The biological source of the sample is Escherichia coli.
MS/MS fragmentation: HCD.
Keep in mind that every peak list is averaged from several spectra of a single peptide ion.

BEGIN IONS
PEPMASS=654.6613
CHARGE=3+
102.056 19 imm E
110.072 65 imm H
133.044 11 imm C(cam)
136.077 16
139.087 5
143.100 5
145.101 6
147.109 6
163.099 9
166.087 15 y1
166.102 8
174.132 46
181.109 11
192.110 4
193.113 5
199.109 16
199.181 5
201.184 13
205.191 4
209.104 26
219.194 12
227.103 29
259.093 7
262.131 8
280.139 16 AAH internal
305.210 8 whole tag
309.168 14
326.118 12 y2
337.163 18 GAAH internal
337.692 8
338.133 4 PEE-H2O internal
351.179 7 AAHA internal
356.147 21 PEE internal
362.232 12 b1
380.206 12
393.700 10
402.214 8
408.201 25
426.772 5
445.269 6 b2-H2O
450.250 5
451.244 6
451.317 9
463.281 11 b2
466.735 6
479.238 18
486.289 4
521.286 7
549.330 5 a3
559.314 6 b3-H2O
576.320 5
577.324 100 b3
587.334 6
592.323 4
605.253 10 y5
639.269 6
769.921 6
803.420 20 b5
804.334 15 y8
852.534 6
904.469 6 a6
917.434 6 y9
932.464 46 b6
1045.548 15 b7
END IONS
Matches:
* (+304.21)-GTNPEELIGAAHAAC(+57.02)F: almost certain, 99%
Calculated monoisotopic mass: 1960.9620 Da | Backbone bonds with an ion: 10 of 15 | Taxon: Escherichia coli | Order not shown by the fragments: P4-E5, G9-A11, H12-A14